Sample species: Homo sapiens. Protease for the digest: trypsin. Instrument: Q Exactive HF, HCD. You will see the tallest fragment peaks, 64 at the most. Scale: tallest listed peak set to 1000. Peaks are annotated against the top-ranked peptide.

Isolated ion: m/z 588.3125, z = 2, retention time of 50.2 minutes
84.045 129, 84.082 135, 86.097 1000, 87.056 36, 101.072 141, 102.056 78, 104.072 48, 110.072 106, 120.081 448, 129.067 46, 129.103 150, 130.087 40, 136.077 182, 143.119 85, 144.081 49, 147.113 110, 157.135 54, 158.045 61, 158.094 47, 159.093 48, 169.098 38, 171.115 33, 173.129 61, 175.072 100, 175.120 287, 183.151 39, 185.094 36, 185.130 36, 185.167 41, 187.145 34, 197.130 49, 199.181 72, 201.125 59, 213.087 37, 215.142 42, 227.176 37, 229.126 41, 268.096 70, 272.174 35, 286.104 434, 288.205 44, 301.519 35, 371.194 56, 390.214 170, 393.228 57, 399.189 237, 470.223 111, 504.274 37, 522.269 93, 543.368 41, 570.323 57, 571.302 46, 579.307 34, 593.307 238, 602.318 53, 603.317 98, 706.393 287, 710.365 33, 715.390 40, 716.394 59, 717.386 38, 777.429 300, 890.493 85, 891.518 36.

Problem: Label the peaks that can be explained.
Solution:
| m/z | ion |
|---|---|
| 84.045 | imm. E-H2O |
| 86.097 | imm. L/I |
| 101.072 | imm. Q |
| 102.056 | imm. E |
| 120.081 | imm. F |
| 157.135 | int LA-CO |
| 158.045 | b1 |
| 158.094 | y1-NH3 |
| 175.120 | y1 |
| 185.130 | int LA |
| 229.126 | y2-NH3 |
| 268.096 | b2-H2O |
| 286.104 | b2 |
| 371.194 | a3 |
| 393.228 | y3 |
| 399.189 | b3 |
| 470.223 | b4 |
| 522.269 | y4 |
| 579.307 | prec-H2O++ |
| 593.307 | y5 |
| 706.393 | y6 |
| 777.429 | y7 |

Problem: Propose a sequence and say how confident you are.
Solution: [+27.9949]-EQLAIAEFAR [90%]

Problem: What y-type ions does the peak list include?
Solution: y1, y3, y4, y5, y6 and y7.

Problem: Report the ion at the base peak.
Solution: The ion imm. L/I gives the peak at m/z 86.097; it corresponds to the immonium ion of leucine or isoleucine.

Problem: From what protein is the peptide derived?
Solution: T-complex protein 1 subunit alpha (TCP1, P17987), residues 434 to 443.

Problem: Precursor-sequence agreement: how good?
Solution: The theoretical m/z is 588.3064, which gives an error of +10.4 ppm.